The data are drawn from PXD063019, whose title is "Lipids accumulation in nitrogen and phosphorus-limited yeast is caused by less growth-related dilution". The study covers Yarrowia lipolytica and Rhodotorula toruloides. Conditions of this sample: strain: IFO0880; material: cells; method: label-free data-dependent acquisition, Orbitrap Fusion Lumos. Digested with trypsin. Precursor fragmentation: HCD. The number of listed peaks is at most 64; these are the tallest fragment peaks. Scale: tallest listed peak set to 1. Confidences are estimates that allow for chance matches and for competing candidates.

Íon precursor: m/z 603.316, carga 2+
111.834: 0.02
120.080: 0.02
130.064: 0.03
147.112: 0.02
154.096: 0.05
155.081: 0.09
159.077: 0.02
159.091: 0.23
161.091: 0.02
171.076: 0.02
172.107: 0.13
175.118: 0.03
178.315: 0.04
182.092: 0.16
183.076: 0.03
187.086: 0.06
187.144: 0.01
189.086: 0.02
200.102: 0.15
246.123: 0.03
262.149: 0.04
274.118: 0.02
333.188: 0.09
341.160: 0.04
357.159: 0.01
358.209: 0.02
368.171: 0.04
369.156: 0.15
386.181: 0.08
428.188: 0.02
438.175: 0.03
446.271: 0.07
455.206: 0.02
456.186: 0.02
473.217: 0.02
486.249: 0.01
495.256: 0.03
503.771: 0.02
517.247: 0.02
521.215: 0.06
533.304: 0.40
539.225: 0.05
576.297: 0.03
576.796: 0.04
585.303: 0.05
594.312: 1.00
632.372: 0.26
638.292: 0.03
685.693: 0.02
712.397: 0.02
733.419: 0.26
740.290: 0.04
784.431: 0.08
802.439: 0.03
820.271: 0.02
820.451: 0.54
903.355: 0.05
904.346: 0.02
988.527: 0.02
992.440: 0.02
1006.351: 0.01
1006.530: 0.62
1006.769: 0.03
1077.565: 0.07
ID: QAWSTVSLASR, probability 99%
Mods: none | Molecular formula: C52H84N16O17 | Share of listed intensity explained: 82% | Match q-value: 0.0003
Fragment matches:
594.312,precursor-H2O++
1006.530,y9
820.451,y8
533.304,y5
733.419,y7
632.372,y6
159.091,imm. W
182.092,b2-H2O
200.102,b2
369.156,b3-NH3
172.107,a2
333.188,y3
386.181,b3
1077.565,y10
446.271,y4
368.171,b3-H2O
262.149,y2
175.118,y1
802.439,y8-H2O
495.256,y9-NH3++
183.076,b2-NH3
246.123,internal WS-CO
456.186,b4-NH3
358.209,y7-H2O++
171.076,internal ST-H2O
503.771,y9++
473.217,b4
189.086,internal ST
988.527,y9-H2O
274.118,internal WS
159.077,internal AS
455.206,b4-H2O
161.091,internal ST-CO